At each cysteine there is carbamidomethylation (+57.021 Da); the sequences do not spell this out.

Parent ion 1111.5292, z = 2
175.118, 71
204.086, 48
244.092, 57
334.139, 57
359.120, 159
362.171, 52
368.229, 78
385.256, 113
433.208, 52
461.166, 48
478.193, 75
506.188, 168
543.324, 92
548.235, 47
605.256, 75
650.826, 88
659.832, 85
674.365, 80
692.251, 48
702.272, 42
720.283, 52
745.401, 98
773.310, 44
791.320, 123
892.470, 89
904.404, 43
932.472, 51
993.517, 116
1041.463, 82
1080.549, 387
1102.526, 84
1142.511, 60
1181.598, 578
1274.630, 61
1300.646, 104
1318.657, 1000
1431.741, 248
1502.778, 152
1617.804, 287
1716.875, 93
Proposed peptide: GDADFVDAIHTSTFAMGTPIR (0.99)
Elemental formula: C97H148N26O32S
Monoisotopic mass: 2221.0474 Da
Mass error: -1.6 ppm
Neutral mass: 2221.044 Da
Fragment matches: y(1) (175.118); b(3) (244.092); internal ADF (334.139); b(4) (359.120); internal DFV (362.171); y(3)-NH3 (368.229); y(3) (385.256); internal ADFV (433.208); a(5) (478.193); b(5) (506.188); y(5) (543.324); b(6) (605.256); y(12)-H2O(2+) (650.826); y(12)(2+) (659.832); y(6) (674.365); b(7)-H2O (702.272); b(7) (720.283); y(7) (745.401); b(8)-H2O (773.310); b(8) (791.320); y(8) (892.470); b(9) (904.404); y(17)(2+) (932.472); y(9) (993.517); b(10) (1041.463); y(10) (1080.549); p-H2O(2+) (1102.526); b(11) (1142.511); y(11) (1181.598); y(12)-H2O (1300.646); y(12) (1318.657); y(13) (1431.741); y(14) (1502.778); y(15) (1617.804); y(16) (1716.875)

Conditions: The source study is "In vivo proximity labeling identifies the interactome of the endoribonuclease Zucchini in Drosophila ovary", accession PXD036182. Sample species: Drosophila melanogaster. Sample details: material: ovary; genotype: transgenic Zucchini-TurboID; treatment: bait: Zucchini-TurboID; extract: streptavidin-enriched biotinylated peptides. Digest: trypsin. Mass spectrometer Orbitrap Eclipse, fragmentation HCD.